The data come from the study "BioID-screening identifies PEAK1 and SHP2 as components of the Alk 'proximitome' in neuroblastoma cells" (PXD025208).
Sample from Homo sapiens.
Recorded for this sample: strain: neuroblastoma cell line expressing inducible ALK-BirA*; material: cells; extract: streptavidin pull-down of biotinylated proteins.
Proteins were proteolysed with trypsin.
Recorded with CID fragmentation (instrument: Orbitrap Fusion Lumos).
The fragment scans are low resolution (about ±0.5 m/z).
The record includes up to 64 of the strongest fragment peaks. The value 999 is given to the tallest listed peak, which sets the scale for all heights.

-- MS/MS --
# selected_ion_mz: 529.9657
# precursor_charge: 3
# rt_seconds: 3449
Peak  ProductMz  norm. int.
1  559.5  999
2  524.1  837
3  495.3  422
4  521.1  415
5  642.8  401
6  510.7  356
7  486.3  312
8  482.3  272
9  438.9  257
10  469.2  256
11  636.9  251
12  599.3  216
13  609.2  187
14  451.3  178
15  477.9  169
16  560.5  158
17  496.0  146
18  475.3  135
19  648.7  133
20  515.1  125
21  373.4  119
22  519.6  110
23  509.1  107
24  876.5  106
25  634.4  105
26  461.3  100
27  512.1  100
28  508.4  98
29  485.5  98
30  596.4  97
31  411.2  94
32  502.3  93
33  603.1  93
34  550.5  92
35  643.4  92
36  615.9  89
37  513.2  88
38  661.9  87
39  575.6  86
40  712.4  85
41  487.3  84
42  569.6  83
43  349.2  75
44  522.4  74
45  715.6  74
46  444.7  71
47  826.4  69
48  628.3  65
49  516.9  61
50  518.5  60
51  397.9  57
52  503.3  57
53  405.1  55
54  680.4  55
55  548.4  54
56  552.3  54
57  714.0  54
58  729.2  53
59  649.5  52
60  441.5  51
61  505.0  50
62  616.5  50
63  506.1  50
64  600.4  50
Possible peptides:
1) (tmtpro)-ESLQNLLHSSR, 99%
PTMs: a TMTpro tag on the N-terminus | Calculated monoisotopic mass: 1586.8701 Da | Precursor error: +3.2 ppm | Matched intensity: 29% | Bond coverage: 6 of 10 | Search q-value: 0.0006 | Taxon: Homo sapiens | Residues whose order the peaks leave open: E1-L3, S9-R11
Labelled peaks: prec-18^3 524.1, b_6^2 495.3, y_4 486.3, b_5^2 438.9, y_5 599.3, y_8^2 477.9, b_5 876.5, b_3 634.4, y_6 712.4, y_4 iso1 487.3, y_3 349.2, y_7 826.4, y_5 iso1 600.4